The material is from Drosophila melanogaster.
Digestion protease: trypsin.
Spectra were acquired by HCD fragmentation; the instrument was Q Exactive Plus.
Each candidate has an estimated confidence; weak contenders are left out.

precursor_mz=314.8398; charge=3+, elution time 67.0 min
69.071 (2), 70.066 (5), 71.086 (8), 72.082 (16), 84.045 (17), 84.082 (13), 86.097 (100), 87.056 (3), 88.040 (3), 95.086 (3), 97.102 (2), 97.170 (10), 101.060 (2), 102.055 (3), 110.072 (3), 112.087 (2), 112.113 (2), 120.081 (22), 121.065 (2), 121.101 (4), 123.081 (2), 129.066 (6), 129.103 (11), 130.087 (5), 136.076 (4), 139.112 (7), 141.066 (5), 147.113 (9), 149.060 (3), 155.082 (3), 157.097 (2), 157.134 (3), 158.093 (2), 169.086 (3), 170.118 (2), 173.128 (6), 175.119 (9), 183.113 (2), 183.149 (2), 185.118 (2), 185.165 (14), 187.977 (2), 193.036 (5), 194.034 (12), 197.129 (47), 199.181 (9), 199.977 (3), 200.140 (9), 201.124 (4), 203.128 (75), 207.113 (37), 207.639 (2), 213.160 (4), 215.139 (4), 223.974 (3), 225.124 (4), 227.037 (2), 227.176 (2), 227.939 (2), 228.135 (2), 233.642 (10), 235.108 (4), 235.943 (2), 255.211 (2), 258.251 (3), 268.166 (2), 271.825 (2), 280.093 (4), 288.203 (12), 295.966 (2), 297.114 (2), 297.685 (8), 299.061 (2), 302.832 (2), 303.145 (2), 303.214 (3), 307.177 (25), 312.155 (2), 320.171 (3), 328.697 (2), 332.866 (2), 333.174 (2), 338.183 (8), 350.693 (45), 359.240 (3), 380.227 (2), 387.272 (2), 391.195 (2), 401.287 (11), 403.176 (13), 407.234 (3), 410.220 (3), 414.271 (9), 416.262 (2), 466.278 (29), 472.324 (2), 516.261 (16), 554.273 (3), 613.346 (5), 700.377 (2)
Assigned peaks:
y1: 147.113
y2: 303.214
y3: 466.278
y3++: 233.642
y4: 613.346
y4++: 307.177
y5: 700.377
y5++: 350.693
y6++: 407.234
y6+++: 271.825
y1-H2O: 129.103
y1-NH3: 130.087
b2-H2O: 225.124
b3-H2O: 312.155
a1: 102.055
a2: 215.139
int(SFYR): 554.273
Imm-E-H2O: 84.045
Imm-K-NH3: 84.082
Imm-L/I: 86.097
Imm-R-NH3: 112.087
Imm-F: 120.081
Imm-Y: 136.076
First choice: ELSFYRK
Conf.: very high, 99%
Other possibilities: none found
Modifications: none | Intensity explained: 40% | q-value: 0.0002 | Organism: Drosophila melanogaster | Order not fixed by the main ion series: none